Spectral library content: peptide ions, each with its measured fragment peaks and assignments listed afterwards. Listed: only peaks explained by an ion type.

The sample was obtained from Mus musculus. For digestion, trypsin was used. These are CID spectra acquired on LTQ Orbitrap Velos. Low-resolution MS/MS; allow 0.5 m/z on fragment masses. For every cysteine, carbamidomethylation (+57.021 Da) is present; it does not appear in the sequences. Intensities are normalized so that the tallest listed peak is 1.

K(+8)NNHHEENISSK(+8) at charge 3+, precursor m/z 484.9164
242.2|0.10 [y2+]
329.3|0.15 [y3+]
348.3|0.12 [b3-NH3+]
449.4|0.23 [b7++]
502.3|0.37 [b4+]
544.8|0.35 [y9++]
556.4|0.30 [y5+]
606.5|0.22 [b10++]
639.4|0.24 [b5+]
641.0|0.51 [b11-H2O++]
659.2|1.00 [y11++]
685.5|0.46 [y6+]
814.6|0.30 [y7+]
815.5|0.12 [y7+ isotope]
Confidence in the match: secure, 99%

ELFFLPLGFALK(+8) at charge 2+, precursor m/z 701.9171
215.2|0.02 [a2+]
243.2|0.02 [b2+]
339.4|0.01 [y3+]
372.3|0.07 [b3-H2O+]
390.3|0.04 [b3+]
486.4|0.01 [y4+]
519.3|0.25 [b4-H2O+]
537.3|0.06 [b4+]
538.4|0.02 [b4+ isotope]
543.4|0.05 [y5+]
580.9|0.03 [y10++]
622.4|0.05 [a5+]
632.4|0.11 [b5-H2O+]
633.5|0.03 [b5-H2O+ isotope]
650.4|0.10 [b5+]
651.4|0.04 [b5+ isotope]
753.6|1.00 [y7+]
754.6|0.23 [y7+ isotope]
866.7|0.31 [y8+]
867.6|0.07 [y8+ isotope]
1013.8|0.15 [y9+]
1014.8|0.06 [y9+ isotope]
1160.8|0.10 [y10+]
1161.8|0.04 [y10+ isotope]
Confidence in the match: secure, 99%

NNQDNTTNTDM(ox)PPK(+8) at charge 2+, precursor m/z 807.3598
331.3|0.24 [y3-H2O+]
340.3|0.23 [b3-NH3+]
349.3|0.99 [y3+]
357.4|0.17 [b3+]
496.4|0.67 [y4+]
687.3|0.29 [b6+]
688.4|0.14 [b6+ isotope]
712.5|0.54 [y6+]
826.5|0.86 [y7+]
910.5|0.20 [y8-NH3+]
927.6|1.00 [y8+]
928.6|0.45 [y8+ isotope]
1028.5|0.49 [y9+]
1029.6|0.39 [y9+ isotope]
1118.5|0.15 [b10+]
1142.6|0.47 [y10+]
1257.6|0.87 [y11+]
1258.6|0.60 [y11+ isotope]
1265.6|0.44 [b11+]
1266.5|0.25 [b11+ isotope]
Confidence in the match: secure, 99%

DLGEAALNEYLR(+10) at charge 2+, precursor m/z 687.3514
229.1|0.06 [b2+]
258.2|0.11 [a3+]
286.2|0.04 [b3+]
298.3|0.10 [y2+]
397.4|0.07 [b4-H2O+]
415.3|0.11 [b4+]
461.3|0.22 [y3+]
468.3|0.07 [b5-H2O+]
486.3|0.18 [b5+]
487.2|0.04 [b5+ isotope]
529.3|0.07 [a6+]
557.3|0.34 [b6+]
558.3|0.08 [b6+ isotope]
573.4|0.16 [y10++ or y4-NH3+]
590.4|0.29 [y4+]
591.4|0.04 [y4+ isotope]
642.4|0.10 [a7+]
652.4|0.20 [b7-H2O+]
653.4|0.05 [b7-H2O+ isotope]
704.5|1.00 [y5+]
705.4|0.18 [y5+ isotope]
767.4|0.05 [b8-NH3+]
784.5|0.05 [b8+]
800.6|0.06 [y6-NH3+]
817.6|0.89 [y6+]
818.5|0.24 [y6+ isotope]
888.6|0.75 [y7+]
889.6|0.24 [y7+ isotope]
913.5|0.09 [b9+]
959.6|0.72 [y8+]
960.6|0.18 [y8+ isotope]
1076.6|0.10 [b10+]
1145.6|0.20 [y10+]
1146.7|0.06 [y10+ isotope]
1172.6|0.04 [b11-NH3+]
1189.6|0.08 [b11+]
1190.6|0.06 [b11+ isotope]
Confidence in the match: secure, 99%

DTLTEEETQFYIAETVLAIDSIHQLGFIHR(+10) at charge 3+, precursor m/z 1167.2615
609.4|0.06 [y10++]
667.2|0.07 [y11++]
752.5|0.09 [y6+]
818.5|0.09 [b7+]
880.6|0.11 [y7+]
915.8|0.12 [y16++]
919.5|0.07 [b8+]
1015.8|0.31 [y18++]
1030.5|0.06 [b9-NH3+]
1072.4|0.12 [y19++]
1194.7|0.07 [b10+]
1217.7|0.17 [y10+]
1218.7|0.09 [y10+ isotope]
1227.2|0.54 [y21++]
1291.6|0.63 [y22++]
1332.8|0.18 [y11+]
1342.0|0.71 [y23++]
1406.1|0.29 [y24++]
1445.9|0.11 [y12+]
1447.0|0.06 [y12+ isotope]
1461.9|0.11 [y25-H2O++]
1470.9|1.00 [y25++ or b12+]
1526.6|0.17 [y26-H2O++]
1535.5|0.36 [y26++]
1586.1|0.43 [y27++]
Confidence in the match: secure, 99%

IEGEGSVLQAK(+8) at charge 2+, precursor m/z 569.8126
215.1|0.15 [a2+]
243.2|0.21 [b2+]
300.3|0.05 [b3+]
354.3|0.07 [y3+]
401.3|0.04 [a4+]
429.3|0.09 [b4+]
467.4|0.16 [y4+]
486.3|0.03 [b5+]
513.4|0.06 [y10++]
653.5|0.09 [y6+]
672.5|0.04 [b7+]
710.5|0.43 [y7+]
711.5|0.11 [y7+ isotope]
767.5|0.04 [b8-H2O+]
839.6|0.07 [y8+]
878.5|0.07 [y9-H2O+]
895.6|0.08 [b9-H2O+]
896.6|1.00 [y9+]
897.6|0.23 [y9+ isotope]
913.6|0.04 [b9+]
1025.6|0.09 [y10+]
1026.6|0.03 [y10+ isotope]
Confidence in the match: secure, 99%